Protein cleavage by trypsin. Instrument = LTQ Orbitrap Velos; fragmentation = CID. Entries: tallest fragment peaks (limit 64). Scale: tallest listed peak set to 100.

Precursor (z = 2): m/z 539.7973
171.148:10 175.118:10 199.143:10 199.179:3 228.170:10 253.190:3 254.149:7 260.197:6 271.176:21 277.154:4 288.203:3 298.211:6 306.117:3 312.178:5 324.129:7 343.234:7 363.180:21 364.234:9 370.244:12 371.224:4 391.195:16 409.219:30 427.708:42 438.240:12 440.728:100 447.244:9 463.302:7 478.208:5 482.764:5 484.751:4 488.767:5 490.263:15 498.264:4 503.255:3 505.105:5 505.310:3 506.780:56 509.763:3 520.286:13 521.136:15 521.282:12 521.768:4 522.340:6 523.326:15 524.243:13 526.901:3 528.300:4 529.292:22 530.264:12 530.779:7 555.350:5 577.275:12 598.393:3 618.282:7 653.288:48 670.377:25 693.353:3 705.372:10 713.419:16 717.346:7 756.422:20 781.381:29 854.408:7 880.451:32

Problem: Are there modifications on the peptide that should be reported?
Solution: Yes, specifically deamidation on N6.

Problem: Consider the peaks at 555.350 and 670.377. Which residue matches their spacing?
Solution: With a residue mass of 115.027, asparagine (N) with deamidation matches the gap of 115.027.

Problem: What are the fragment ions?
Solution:
m/z 175.118: y1
m/z 409.219: y3
m/z 524.243: y4
m/z 653.288: y5
m/z 781.381: y6
m/z 391.195: y6²⁺
m/z 880.451: y7
m/z 440.728: y7²⁺
m/z 490.263: y8²⁺
m/z 199.143: b2
m/z 298.211: b3
m/z 555.350: b5
m/z 670.377: b6
m/z 171.148: a2
m/z 228.170: int VK

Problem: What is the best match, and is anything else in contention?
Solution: VVVKEN(deam)FSR [confident]

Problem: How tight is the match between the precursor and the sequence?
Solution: Using the theoretical m/z of 539.7982, one obtains an error of -1.7 ppm.

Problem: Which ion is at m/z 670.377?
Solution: It is b6 at m/z 670.377: the first 6 residues (VVVKEN), charge 1+.

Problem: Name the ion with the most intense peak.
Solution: m/z 440.728 is y7²⁺: the last 7 residues (VKENFSR), charge 2+.